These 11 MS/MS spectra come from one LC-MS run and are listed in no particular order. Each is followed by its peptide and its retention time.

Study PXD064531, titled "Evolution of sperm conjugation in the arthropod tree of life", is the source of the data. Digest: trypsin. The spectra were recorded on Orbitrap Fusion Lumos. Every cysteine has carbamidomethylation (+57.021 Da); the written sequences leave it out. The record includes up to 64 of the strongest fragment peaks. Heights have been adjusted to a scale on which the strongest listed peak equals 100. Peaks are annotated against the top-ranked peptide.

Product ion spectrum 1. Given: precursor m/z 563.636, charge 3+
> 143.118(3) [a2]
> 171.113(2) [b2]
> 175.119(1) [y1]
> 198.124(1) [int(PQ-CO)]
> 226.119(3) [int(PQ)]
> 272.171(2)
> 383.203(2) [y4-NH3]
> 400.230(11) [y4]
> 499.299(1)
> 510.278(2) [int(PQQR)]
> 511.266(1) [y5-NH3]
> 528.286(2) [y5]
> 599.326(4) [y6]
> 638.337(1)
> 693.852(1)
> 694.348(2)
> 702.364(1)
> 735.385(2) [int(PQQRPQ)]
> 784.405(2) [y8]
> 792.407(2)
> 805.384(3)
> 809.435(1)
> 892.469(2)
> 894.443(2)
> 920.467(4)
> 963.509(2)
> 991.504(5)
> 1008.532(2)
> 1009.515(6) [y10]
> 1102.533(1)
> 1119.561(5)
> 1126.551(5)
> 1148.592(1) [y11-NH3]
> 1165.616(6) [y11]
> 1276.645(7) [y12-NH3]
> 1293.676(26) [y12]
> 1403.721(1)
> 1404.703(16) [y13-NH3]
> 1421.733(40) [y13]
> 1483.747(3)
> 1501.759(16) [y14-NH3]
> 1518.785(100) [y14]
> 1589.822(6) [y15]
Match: VAPQQRPQGQAQPAGR
Est. probability: 99%
Retention time: 25.3 min

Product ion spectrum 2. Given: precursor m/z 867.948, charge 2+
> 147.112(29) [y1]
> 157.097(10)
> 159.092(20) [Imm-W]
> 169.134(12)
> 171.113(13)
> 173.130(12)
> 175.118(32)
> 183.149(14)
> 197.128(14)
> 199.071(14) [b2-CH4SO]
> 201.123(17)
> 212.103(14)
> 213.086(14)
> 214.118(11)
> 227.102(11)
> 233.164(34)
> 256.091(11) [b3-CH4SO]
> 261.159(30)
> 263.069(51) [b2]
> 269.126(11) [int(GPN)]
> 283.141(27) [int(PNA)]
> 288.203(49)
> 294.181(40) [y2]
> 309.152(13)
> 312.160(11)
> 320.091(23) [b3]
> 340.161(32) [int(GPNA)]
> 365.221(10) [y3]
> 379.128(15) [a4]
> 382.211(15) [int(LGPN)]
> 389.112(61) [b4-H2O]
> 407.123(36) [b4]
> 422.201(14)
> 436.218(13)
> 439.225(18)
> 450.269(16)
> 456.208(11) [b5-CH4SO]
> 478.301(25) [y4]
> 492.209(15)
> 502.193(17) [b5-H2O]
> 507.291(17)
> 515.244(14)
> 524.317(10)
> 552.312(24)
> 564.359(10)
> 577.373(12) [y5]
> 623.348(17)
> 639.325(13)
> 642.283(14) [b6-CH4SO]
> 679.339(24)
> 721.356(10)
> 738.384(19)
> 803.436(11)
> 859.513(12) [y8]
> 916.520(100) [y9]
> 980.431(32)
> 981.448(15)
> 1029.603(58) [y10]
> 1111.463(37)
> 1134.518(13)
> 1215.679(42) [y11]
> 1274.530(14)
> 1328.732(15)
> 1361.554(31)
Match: M[+15.9949]DGSIWLGPNAVLAFK
Est. probability: 99%
Retention time: 105.2 min

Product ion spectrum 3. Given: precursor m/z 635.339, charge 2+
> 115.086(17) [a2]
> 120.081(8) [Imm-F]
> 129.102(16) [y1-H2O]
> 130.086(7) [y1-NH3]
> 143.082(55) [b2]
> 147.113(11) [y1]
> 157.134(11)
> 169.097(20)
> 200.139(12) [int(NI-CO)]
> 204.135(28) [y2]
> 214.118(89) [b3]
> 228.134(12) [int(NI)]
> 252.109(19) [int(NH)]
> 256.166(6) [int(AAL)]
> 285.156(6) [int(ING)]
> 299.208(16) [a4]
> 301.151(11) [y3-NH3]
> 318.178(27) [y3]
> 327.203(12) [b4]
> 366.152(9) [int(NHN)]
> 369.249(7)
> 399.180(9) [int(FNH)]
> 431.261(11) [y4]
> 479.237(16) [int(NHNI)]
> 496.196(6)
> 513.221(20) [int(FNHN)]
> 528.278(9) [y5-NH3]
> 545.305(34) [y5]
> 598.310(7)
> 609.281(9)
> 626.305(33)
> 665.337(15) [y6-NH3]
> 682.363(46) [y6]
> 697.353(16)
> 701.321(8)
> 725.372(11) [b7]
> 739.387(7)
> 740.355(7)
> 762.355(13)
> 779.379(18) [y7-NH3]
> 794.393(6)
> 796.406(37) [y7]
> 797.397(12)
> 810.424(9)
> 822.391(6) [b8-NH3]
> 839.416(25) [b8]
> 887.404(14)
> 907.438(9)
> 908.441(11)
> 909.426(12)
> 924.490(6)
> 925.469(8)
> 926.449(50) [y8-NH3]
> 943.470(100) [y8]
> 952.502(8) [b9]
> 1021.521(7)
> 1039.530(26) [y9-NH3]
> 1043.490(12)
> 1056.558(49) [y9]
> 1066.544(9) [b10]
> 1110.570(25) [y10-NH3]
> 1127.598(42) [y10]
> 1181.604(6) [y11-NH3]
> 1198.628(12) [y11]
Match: AAALFNHNINGK
Est. probability: 99%
Retention time: 45.1 min

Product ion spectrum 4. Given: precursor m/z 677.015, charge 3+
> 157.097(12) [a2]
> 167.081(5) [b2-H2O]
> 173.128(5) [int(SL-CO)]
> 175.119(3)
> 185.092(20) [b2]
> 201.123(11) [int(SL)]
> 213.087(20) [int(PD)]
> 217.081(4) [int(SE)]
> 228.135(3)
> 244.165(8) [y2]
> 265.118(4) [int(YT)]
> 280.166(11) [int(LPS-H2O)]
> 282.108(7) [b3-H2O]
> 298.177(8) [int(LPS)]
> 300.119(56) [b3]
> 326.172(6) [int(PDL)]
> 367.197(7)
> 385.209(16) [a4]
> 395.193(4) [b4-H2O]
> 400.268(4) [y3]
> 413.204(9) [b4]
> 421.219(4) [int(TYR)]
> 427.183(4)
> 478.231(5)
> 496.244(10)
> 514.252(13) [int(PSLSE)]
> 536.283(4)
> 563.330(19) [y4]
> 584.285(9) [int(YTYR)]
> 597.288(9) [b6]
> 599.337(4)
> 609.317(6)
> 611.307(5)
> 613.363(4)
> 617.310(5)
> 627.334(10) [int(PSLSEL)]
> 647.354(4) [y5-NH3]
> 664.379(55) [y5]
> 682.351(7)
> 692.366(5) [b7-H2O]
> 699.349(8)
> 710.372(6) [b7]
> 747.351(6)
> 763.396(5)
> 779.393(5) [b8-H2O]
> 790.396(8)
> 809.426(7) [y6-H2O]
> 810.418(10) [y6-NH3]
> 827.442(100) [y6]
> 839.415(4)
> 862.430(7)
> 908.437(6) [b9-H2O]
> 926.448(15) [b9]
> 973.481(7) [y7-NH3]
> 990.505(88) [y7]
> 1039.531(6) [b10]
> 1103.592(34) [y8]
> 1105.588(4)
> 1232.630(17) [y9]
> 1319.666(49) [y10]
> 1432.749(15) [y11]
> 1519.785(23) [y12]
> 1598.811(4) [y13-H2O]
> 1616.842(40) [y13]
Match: SPDLPSLSELYYTYRPK
Est. probability: 99%
Retention time: 94.8 min

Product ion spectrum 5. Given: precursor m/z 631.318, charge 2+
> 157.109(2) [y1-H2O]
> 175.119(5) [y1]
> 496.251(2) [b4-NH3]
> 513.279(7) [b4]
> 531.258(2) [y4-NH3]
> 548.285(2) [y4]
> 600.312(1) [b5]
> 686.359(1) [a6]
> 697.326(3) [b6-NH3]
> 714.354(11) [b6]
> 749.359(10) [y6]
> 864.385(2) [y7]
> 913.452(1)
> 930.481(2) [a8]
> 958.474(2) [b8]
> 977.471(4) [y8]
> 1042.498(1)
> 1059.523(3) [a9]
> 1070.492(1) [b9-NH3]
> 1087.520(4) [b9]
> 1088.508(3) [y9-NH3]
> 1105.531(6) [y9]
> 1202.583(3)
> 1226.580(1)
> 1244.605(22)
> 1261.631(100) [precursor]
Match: RQIDSNPFER
Est. probability: 99%
Retention time: 47.4 min

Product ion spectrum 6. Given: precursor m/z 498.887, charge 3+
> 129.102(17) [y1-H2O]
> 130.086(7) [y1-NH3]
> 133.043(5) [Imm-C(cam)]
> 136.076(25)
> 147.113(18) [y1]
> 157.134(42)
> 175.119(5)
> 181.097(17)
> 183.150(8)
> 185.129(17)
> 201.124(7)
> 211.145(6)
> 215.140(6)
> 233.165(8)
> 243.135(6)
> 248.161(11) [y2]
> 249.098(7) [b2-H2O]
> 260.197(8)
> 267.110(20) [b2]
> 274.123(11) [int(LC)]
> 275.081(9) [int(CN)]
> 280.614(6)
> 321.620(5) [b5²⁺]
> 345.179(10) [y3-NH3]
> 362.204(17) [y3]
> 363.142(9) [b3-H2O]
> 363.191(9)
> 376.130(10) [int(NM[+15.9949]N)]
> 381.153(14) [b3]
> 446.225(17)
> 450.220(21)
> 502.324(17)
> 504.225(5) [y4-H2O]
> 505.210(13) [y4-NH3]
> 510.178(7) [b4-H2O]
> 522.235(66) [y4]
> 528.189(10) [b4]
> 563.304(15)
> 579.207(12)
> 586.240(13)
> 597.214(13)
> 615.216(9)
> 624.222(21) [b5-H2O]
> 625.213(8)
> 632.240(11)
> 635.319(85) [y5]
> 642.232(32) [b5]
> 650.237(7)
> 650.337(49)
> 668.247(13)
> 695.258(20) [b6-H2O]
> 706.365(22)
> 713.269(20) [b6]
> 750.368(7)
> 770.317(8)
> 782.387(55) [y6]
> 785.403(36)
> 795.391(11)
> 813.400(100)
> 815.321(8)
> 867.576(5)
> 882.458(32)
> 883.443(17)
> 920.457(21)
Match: EHNM[+15.9949]NAFLCNTK
Est. probability: 99%
Probable co-eluting peptide: ALYSLSSEK [z=2] - 185.129 -> b2, 363.191 -> y3, 450.220 -> y4, 563.304 -> y5, 650.337 -> y6, 813.400 -> y7
Retention time: 51.0 min

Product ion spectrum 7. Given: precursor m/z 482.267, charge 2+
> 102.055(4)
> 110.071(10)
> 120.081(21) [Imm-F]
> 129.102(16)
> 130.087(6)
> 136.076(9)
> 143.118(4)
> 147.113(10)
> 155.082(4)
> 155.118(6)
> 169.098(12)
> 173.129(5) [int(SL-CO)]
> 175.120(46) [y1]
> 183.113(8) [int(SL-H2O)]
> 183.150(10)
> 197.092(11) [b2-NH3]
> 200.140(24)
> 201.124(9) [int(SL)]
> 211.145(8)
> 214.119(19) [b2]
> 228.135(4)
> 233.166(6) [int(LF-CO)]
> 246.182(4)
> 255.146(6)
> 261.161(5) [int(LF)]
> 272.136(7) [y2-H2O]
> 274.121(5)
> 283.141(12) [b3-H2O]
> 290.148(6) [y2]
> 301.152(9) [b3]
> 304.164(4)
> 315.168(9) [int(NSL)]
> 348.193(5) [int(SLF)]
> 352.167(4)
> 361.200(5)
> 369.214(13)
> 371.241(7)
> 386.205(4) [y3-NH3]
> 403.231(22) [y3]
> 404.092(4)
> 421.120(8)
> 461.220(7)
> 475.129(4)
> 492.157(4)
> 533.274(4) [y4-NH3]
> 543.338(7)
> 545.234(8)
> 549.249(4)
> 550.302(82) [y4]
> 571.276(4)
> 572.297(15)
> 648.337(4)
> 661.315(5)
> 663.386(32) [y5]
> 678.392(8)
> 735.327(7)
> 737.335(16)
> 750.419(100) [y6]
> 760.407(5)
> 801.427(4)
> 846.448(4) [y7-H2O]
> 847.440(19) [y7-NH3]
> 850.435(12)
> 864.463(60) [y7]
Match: VNSLFIDR
Est. probability: 99%
Retention time: 63.7 min

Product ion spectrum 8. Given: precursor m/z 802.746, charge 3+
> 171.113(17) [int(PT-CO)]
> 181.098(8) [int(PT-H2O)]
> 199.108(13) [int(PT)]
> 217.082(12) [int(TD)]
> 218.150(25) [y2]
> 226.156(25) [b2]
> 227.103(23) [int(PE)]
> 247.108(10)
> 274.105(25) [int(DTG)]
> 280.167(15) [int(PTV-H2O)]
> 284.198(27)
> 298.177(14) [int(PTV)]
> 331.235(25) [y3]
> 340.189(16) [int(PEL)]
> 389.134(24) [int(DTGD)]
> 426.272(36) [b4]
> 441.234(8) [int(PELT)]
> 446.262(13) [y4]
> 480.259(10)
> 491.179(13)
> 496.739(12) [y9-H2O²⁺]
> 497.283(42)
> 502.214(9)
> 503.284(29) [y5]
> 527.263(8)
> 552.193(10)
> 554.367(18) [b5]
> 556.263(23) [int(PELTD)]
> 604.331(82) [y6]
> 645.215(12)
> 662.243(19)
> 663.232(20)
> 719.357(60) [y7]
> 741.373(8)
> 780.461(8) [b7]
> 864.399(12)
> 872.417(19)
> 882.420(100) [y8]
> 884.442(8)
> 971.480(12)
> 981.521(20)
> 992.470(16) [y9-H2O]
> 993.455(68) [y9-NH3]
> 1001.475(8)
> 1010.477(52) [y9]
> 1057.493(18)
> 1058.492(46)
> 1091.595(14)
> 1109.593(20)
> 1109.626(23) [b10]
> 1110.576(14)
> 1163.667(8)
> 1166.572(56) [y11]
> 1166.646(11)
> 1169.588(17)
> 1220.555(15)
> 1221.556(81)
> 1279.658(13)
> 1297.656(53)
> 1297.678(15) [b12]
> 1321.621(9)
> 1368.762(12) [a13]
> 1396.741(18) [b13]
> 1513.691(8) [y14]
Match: KPTVKPELTDMGVQYDTGDLAK
Est. probability: 99%
Retention time: 67.7 min

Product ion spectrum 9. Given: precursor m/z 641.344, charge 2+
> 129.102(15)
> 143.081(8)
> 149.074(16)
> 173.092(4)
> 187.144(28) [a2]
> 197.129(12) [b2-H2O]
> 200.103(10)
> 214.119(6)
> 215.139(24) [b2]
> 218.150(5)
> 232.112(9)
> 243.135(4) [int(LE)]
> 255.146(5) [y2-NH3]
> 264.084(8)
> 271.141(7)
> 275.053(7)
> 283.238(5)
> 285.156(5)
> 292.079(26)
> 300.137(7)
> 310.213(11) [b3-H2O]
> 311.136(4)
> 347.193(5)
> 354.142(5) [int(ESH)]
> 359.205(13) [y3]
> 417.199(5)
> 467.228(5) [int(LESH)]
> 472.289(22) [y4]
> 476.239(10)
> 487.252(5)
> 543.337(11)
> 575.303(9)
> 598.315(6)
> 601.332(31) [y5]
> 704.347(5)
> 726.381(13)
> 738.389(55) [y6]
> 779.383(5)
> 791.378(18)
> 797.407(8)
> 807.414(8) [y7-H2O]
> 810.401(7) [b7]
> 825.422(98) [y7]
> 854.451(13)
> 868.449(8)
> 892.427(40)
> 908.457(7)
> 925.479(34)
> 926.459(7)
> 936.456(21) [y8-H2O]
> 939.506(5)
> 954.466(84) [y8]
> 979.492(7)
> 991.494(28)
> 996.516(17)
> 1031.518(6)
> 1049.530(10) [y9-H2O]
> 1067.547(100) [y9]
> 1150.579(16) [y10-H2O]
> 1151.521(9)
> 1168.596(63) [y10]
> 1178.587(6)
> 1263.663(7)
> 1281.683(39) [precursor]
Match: ITLESHELSPR
Est. probability: 99%
Retention time: 50.0 min

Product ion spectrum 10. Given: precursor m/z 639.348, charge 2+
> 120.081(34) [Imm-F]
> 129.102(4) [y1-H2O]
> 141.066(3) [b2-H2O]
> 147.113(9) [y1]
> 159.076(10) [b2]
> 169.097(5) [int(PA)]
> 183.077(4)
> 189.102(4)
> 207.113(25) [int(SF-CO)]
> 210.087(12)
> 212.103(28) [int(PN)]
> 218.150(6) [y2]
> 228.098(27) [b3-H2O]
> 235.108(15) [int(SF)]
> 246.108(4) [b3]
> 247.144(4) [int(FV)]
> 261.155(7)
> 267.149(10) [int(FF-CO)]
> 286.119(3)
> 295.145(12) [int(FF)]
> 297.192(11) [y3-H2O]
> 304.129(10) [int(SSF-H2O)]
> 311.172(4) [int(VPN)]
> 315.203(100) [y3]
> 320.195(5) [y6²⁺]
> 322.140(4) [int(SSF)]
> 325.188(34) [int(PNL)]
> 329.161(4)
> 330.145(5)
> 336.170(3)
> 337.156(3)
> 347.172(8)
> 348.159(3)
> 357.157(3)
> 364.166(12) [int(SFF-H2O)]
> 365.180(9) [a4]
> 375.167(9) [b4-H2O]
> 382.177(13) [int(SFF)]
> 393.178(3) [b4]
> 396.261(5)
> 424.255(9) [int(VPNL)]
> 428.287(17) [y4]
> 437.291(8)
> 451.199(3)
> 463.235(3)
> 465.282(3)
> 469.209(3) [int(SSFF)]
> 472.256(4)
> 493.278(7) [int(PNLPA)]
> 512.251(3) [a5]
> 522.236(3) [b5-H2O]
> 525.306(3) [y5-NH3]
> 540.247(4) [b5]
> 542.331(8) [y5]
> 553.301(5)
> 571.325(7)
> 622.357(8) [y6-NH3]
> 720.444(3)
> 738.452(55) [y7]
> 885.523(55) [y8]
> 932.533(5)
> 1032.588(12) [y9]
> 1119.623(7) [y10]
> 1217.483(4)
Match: ASSFFVPNLPAK
Est. probability: 99%
Retention time: 81.5 min

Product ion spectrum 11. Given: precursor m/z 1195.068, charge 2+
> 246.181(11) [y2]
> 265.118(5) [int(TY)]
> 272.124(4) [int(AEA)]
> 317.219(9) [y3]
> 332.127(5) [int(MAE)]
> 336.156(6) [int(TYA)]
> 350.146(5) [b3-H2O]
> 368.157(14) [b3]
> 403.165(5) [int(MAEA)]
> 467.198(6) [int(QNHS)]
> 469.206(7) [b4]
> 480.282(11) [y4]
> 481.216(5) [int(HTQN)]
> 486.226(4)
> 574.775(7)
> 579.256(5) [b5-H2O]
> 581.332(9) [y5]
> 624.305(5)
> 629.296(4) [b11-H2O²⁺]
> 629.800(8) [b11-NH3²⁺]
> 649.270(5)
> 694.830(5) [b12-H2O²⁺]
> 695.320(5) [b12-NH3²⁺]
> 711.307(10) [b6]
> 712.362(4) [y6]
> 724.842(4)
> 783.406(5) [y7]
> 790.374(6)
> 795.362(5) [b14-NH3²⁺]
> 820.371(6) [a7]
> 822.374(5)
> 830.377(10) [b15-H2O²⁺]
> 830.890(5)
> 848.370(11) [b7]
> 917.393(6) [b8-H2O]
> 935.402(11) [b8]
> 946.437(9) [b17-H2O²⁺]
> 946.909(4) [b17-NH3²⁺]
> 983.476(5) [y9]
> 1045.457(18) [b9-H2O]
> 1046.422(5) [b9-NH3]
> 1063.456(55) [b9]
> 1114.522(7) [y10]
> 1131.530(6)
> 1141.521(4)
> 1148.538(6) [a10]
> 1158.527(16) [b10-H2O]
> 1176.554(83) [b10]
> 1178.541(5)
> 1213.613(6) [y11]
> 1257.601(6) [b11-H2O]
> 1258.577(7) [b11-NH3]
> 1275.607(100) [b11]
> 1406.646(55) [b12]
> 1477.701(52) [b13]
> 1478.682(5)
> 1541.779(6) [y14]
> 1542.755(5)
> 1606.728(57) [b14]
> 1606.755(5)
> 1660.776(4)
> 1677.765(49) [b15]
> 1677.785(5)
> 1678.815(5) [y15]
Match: TEHTQNHSQIVMAEAMTYAVK
Est. probability: 99%
Retention time: 71.2 min